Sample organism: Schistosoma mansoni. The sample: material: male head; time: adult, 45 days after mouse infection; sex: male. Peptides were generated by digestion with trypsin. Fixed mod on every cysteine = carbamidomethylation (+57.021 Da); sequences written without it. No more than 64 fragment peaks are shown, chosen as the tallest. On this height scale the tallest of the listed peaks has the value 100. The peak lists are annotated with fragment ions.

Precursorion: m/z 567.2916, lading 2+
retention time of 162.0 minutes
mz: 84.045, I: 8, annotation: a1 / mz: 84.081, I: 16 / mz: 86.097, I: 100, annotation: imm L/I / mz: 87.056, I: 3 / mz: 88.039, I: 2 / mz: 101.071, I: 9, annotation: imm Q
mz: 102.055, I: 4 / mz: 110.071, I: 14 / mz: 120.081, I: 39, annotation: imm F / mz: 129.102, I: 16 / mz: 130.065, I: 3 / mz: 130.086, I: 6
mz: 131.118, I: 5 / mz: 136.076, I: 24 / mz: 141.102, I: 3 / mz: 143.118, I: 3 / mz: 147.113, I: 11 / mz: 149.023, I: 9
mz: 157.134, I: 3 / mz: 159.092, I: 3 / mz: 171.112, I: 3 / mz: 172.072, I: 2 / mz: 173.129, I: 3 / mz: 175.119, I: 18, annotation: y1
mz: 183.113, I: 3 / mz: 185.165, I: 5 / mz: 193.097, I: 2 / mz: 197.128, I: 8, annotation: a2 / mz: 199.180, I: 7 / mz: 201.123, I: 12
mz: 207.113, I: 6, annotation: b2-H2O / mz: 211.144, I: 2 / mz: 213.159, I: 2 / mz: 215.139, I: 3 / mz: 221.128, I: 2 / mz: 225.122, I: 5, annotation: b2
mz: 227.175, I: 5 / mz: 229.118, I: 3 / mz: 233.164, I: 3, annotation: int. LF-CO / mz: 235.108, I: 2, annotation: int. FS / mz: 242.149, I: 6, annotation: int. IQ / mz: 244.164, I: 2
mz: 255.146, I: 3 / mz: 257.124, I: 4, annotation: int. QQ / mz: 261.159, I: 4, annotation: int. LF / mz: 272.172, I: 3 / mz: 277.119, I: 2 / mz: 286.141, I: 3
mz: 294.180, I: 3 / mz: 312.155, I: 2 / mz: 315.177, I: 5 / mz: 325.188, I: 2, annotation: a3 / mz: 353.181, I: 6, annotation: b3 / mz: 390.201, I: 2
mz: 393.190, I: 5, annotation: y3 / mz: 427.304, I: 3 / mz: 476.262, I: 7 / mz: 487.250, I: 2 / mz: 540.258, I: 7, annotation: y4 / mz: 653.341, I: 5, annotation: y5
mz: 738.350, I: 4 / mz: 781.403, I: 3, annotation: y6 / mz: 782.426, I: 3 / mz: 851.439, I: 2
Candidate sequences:
#1 (-17.03)-QIQQLFSMR [99%]
PTMs: cyclisation to pyroglutamate on the N-terminus | Formula: C50H80N14O14S | Mass error: -1.1 ppm | Matched intensity: 52% | Bonds covered: 6 of 8 | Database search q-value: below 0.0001 | Source protein: Leucine-rich repeat flightless-interacting protein 2 (A0A5K4F4D7) | Position in protein: 289-297 | Neutral mass: 1132.569 Da | Order not fixed by the main ion series: Q1-I2, S7-M8